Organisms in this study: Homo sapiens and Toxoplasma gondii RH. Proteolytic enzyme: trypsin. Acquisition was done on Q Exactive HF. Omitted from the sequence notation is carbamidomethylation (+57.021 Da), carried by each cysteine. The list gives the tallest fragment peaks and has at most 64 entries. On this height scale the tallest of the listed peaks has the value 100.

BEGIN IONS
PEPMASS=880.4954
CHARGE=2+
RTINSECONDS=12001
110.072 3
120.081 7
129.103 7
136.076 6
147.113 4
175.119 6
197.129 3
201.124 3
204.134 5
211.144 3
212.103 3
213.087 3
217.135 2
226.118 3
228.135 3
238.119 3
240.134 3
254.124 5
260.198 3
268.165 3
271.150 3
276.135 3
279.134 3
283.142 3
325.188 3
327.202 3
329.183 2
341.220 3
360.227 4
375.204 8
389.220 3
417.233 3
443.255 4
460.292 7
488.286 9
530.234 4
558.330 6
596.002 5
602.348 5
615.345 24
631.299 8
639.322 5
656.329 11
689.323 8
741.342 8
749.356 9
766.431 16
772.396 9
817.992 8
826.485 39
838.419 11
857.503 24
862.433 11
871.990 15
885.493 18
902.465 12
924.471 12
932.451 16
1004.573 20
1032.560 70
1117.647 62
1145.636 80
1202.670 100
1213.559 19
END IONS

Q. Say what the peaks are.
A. {"120.081": "immonium F", "129.103": "y1-H2O", "147.113": "y1", "204.134": "y2", "211.144": "int PI", "254.124": "b2-NH3", "268.165": "int PIG", "271.150": "b2", "360.227": "y4", "443.255": "b8^2", "558.330": "y6", "615.345": "y7", "772.396": "b7", "857.503": "y9-H2O", "871.990": "precursor-NH3^2", "885.493": "b8", "1004.573": "a9", "1032.560": "b9", "1117.647": "y11-H2O", "1145.636": "b10", "1202.670": "b11"}

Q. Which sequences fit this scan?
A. NRPIGSFLFLGPTGVGK
Posterior probability: 0.99

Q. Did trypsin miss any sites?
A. Missed sites: 0.

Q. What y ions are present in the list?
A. y1, y2, y4, y6 and y7.

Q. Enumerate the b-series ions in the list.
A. b2, b7, b8, b9, b10 and b11.